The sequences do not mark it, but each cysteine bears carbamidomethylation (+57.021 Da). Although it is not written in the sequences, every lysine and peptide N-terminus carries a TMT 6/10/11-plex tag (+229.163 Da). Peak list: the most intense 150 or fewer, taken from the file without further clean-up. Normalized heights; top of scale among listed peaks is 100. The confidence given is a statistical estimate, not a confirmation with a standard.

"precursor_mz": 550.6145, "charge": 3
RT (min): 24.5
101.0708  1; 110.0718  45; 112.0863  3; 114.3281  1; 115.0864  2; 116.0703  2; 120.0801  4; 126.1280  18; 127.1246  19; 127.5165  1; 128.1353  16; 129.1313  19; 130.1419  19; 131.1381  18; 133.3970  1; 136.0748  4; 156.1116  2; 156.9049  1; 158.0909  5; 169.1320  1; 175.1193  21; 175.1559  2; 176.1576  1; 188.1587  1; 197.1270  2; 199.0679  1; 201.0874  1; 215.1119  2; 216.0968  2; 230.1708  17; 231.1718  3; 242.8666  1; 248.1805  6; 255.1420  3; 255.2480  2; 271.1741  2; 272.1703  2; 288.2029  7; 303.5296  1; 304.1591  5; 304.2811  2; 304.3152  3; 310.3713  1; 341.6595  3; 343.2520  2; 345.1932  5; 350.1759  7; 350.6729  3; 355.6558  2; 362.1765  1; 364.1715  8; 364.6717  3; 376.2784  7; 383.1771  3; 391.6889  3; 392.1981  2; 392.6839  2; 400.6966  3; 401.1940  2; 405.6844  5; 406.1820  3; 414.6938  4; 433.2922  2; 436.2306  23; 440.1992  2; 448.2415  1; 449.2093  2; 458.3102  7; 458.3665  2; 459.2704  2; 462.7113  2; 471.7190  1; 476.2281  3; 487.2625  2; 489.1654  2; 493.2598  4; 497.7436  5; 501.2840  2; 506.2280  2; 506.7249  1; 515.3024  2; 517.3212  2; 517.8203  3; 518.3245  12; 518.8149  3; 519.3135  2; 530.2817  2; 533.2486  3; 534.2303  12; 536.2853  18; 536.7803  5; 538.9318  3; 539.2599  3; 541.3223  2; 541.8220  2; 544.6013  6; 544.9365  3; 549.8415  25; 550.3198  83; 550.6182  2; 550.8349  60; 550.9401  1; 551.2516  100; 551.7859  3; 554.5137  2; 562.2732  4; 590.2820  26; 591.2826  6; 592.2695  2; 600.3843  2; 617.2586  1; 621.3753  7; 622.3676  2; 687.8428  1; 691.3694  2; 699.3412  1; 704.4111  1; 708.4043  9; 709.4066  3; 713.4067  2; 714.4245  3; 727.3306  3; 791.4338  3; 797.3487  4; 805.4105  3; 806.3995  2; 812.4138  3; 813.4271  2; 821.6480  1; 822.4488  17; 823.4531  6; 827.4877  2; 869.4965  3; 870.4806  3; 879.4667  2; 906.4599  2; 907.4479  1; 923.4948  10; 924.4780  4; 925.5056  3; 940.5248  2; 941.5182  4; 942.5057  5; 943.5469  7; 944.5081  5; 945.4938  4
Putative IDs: {"DMNHTNSYGIIR": 0.99}
PTMs: only the fixed ones
Elemental formula: C67[13C]4H113N20[15N]O22S
Error: +1.4 ppm
Explained intensity: 39%
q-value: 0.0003
Protein match: Pre-mRNA-processing-splicing factor 8 (Prpf8, G3V6H2)
Organism: Rattus norvegicus
Measured neutral mass: 1648.822 Da
Labelled peaks: 175.1193 -> y1, 288.2029 -> y2, 458.3102 -> y4, 621.3753 -> y5, 708.4043 -> y6, 822.4488 -> y7, 923.4948 -> y8, 345.1932 -> b1, 590.2820 -> b3, 727.3306 -> b4, 364.1715 -> b4^2+, 414.6938 -> b5^2+, 471.7190 -> b6^2+, 158.0909 -> y1-17, 271.1741 -> y2-17, 691.3694 -> y6-17, 805.4105 -> y7-17, 906.4599 -> y8-17, 355.6558 -> b4-17^2+, 405.6844 -> b5-18^2+, 462.7113 -> b6-18^2+, 506.2280 -> b7-18^2+, 448.2415 -> a2, 699.3412 -> a4, 544.6013 -> precursor-18^3+, 550.6182 -> precursor^3+, 216.0968 -> internal TN, 110.0718 -> imm H, 112.0863 -> imm R-17, 136.0748 -> imm Y, 230.1708 -> cleaved tag, 126.1280 -> reporter, 127.1246 -> reporter, 128.1353 -> reporter, 129.1313 -> reporter, 130.1419 -> reporter, 131.1381 -> reporter, 231.1718 -> cleaved tag isotope, 364.6717 -> b4^2+ isotope, 406.1820 -> b5-18^2+ isotope, 506.7249 -> b7-18^2+ isotope, 544.9365 -> precursor-18^3+ isotope, 591.2826 -> b3 isotope, 709.4066 -> y6 isotope, 823.4531 -> y7 isotope

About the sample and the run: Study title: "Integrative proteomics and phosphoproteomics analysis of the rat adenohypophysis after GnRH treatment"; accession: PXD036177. Source species: Rattus norvegicus. The sample: material: adenohypophysis; multiplexed conditions: negative control and GnRH (gonadorelin) treated. Proteins were proteolysed with trypsin. Instrument and fragmentation method: Q Exactive HF, HCD.